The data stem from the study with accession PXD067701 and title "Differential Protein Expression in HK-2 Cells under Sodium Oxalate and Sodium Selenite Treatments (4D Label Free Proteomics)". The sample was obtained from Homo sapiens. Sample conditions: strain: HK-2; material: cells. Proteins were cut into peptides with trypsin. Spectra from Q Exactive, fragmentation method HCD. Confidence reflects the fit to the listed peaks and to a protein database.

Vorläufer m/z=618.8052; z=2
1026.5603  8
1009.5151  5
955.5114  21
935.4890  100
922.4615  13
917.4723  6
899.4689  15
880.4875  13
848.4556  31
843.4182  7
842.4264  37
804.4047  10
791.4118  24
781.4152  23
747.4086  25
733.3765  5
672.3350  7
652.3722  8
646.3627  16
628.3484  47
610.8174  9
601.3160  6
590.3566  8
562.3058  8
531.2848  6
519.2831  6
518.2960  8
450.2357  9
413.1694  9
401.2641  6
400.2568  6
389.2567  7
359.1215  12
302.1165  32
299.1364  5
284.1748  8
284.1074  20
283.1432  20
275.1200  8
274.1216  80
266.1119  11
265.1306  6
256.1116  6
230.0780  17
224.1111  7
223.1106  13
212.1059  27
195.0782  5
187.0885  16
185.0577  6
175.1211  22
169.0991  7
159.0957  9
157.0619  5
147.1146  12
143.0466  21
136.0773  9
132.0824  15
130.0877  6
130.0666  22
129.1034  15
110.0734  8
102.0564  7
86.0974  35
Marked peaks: y1 (175.12) | y3 (389.26) | y4 (518.30) | y5 (646.36) | y6 (747.41) | y7 (848.46) | y8 (935.49) | b2 (302.12) | y5-H2O (628.35) | y8-H2O (917.47) | b2-H2O (284.11) | a2 (274.12) | immonium L/I (86.10) | immonium E (102.06) | immonium W (159.10)
Top candidate: DWSTTQETLR
Posterior probability: 99%
Modified residues: none; Formula: C52H81N15O20; Explained intensity: 44%; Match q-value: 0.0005; Protein: DAZ-associated protein 1 (DAZAP1, Q96EP5); Location: 18-27